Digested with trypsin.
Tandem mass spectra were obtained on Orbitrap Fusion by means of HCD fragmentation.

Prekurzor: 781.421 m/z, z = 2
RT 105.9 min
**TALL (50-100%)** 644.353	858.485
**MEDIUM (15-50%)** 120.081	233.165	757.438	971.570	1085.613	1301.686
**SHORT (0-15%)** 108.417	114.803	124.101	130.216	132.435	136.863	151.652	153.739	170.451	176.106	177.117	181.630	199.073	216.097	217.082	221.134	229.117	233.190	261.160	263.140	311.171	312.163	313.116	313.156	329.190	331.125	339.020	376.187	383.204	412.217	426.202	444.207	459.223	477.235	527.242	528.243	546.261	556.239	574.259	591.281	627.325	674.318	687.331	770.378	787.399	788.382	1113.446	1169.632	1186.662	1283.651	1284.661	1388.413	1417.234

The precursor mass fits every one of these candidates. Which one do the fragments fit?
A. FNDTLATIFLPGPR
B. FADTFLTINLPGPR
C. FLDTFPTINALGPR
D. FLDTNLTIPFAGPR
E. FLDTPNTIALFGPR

Best fit: D

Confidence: secure, 99%
Interpreted peaks:
mz,ion
644.353,y6
858.485,y8
233.165,a2
971.570,y9
757.438,y7
1085.613,y10
120.081,Imm-F
1301.686,y12
261.160,b2
1186.662,y11
376.187,b3
331.125,internal DTN
627.325,y6-NH3
217.082,internal DT
216.097,internal TN
1284.661,y12-NH3
787.399,b7-H2O
459.223,b4-H2O
788.382,b7-NH3
477.235,b4
444.207,internal LDTN
591.281,b5
1169.632,y11-NH3
312.163,y3-NH3
313.116,internal DTN-H2O
229.117,internal LD
687.331,b6-NH3
383.204,y4-NH3
199.073,internal DT-H2O